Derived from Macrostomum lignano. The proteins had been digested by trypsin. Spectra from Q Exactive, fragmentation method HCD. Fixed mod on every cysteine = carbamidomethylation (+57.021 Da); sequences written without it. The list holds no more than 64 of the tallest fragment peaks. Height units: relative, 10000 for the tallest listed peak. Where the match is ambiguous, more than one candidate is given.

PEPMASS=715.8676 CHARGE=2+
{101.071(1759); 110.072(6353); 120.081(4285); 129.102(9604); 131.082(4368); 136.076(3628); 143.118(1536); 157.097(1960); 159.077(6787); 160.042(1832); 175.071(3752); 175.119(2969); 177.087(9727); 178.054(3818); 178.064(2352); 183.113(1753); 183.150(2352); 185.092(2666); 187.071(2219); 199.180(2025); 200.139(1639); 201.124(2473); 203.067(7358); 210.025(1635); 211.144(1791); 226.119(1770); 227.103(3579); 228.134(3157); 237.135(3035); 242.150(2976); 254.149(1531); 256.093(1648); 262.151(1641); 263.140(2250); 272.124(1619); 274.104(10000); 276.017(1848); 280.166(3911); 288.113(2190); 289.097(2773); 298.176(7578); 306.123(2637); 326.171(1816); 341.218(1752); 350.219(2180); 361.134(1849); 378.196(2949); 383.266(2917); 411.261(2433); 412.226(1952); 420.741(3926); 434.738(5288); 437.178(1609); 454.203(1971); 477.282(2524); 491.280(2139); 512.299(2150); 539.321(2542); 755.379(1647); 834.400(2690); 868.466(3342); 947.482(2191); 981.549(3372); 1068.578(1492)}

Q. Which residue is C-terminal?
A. A = alanine.

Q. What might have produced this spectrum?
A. KFVHENLLSADSA, probability 99%

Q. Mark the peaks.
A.
110.07  Imm-H
120.08  Imm-F
159.08  y2-H2O
177.09  y2
274.10  y3-H2O
341.22  NLL internal
361.13  SADS internal
378.20  b6^2+
434.74  b7^2+
491.28  b8^2+
512.30  b4
755.38  b6
868.47  b7
981.55  b8
1068.58  b9

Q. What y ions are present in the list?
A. y2.

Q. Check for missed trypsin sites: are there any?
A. It contains 1, located after K1.